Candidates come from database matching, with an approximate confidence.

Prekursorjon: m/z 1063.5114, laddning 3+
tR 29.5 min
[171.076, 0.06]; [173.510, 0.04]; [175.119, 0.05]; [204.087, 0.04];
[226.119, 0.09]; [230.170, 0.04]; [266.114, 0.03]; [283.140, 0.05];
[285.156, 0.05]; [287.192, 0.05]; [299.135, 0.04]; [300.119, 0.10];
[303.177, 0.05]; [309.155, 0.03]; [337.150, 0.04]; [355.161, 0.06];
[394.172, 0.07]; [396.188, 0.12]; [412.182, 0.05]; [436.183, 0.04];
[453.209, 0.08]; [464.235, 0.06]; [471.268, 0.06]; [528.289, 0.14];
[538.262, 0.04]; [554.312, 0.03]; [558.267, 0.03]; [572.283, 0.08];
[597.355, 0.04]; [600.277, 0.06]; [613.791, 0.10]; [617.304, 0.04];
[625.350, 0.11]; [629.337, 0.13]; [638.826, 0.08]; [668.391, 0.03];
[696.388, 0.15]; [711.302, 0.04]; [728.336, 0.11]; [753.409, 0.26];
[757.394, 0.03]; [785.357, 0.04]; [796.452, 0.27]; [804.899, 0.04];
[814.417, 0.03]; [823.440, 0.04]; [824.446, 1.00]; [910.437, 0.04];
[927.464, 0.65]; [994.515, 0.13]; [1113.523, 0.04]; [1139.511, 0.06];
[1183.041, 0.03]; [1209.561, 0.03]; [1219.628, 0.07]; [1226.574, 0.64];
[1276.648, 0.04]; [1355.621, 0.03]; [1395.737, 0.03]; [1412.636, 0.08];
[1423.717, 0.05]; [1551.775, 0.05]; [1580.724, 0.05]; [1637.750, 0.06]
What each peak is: {"175.119": "y1", "303.177": "y3", "471.268": "y5", "528.289": "y6", "629.337": "y7", "757.394": "y8", "814.417": "y9", "927.464": "y10", "464.235": "y10(2+)", "1113.523": "y12", "1226.574": "y13", "613.791": "y13(2+)", "1355.621": "y14", "1412.636": "y15", "1580.724": "y17", "1637.750": "y18", "1183.041": "y25(2+)", "287.192": "b1", "554.312": "b4", "625.350": "b5", "696.388": "b6", "753.409": "b7", "824.446": "b8", "994.515": "b10", "1219.628": "b12", "1276.648": "b13", "1423.717": "b14", "1551.775": "b15", "910.437": "y10-NH3", "597.355": "a5", "668.391": "a6", "796.452": "a8", "171.076": "int P(ox)G", "226.119": "int PQ", "283.140": "int GPQ", "299.135": "int P(ox)GQ", "300.119": "int GEP(ox)", "355.161": "int PAGE", "396.188": "int P(ox)GPQ", "453.209": "int P(ox)GPQG", "558.267": "int PQGFQ", "600.277": "int P(ox)GPQGF", "230.170": "cleaved tag"}
Candidate sequences:
1) (tmt)-GPP(ox)GAAGAP(ox)GPQGFQGPAGEP(ox)GEP(ox)GQTGPAGAR (0.70)
2) another sequence or form (0.30)
Neutral mass: 3187.512 Da

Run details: The sample originates from Homo sapiens. Phosphoproteomic comparison of non-functioning pituitary neuroendocrine tumours grouped as non-invasive/non-recurrent, invasive and recurrent, aiming to find phosphorylation markers of recurrence after surgery. Tumour lysates were pooled per subgroup, TMT 4-plex labelled, combined, fractionated into 12 fractions and each fraction run in duplicate. Experimental condition: material: pituitary tumour tissue; clinical group: non-functioning pituitary tumour; extract: TiO2 phosphopeptide enrichment; tmt channels: non-invasive/non-recurrent (126), invasive (127, 129), recurrent (130); fraction: bRPLC fraction 8. Protein cleavage by trypsin. Instrument: LTQ Orbitrap (fragmentation by HCD).